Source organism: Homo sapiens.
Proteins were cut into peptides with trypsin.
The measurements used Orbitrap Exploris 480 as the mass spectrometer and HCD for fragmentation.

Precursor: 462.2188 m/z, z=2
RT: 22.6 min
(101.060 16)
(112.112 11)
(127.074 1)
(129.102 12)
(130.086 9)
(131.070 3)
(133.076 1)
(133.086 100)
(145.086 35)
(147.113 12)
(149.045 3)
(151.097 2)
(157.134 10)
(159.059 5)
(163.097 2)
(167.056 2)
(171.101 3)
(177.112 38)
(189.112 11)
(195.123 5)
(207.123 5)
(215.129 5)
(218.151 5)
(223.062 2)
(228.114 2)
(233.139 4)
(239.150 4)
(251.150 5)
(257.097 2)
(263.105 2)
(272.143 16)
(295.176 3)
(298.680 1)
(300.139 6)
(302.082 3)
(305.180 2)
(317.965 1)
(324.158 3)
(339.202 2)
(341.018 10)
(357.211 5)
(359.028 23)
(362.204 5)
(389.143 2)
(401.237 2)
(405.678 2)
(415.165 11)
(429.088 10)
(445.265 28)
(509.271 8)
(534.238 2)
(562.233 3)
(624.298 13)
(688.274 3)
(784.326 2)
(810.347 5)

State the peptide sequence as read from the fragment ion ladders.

In neutral form, the 2+ precursor at m/z 462.2188 has a mass of 922.423 Da.

y series, C-terminal end first, starting from the mass of water plus a proton (19.018):
y1 147.113: +128.095 = K
y2 218.151: +71.038 = A
y3 305.180: +87.029 = S
y4 362.204: +57.024 = G
y5 509.271: +147.067 = F
y6 624.298: +115.027 = D
y7 784.326: +160.028 = C(+57.02)
Going from the last y ion to the whole peptide (MH+): 139.10 = L/I with the terminal +26.02

b-ion ladder, read starting at the N-terminus, from a single proton (1.007):
b ion 300.139: +299.132 = a stretch that the mass alone does not identify
b ion 415.165: +115.026 = D
b ion 562.233: +147.068 = F

The peptide assignment is (+26.02)-LC(+57.02)DFGSAK, for which the calculated mass is 922.422 Da. Caveat: nothing in these steps tells L from I.

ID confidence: strong
Peaks accounted for: 272.143 is a2+; 624.298 is y6+; 147.113 is y1+; 129.102 is y1-H2O+; 415.165 is b3+; 112.112 is a1+; 130.086 is y1-NH3+; 509.271 is y5+; 300.139 is b2+; 362.204 is y4+; 218.151 is y2+; 688.274 is b6-H2O+; 562.233 is b4+; 534.238 is a4+; 784.326 is y7+; 305.180 is y3+